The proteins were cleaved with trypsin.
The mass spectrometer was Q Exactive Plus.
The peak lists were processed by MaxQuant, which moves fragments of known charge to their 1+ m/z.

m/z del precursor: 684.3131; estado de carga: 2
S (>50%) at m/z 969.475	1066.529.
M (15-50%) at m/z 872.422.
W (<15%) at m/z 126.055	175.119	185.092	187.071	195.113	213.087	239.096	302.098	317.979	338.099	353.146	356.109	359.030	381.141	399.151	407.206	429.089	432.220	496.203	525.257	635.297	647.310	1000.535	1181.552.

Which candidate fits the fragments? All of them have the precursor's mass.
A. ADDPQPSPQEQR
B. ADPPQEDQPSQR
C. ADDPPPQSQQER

C = ADDPPPQSQQER. Count of matched b and y ions: 8 for A, 3 for B and 11 for C.

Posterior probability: 99%
Marked peaks: 1066.529 y9 | 969.475 y8 | 872.422 y7 | 1181.552 y10 | 302.098 b3 | 399.151 b4 | 647.310 y5 | 496.203 b5 | 185.092 DP-CO internal | 187.071 b2 | 525.257 y9-NH3 2+ | 175.119 y1 | 195.113 PP internal | 432.220 y3 | 213.087 DP internal | 381.141 b4-H2O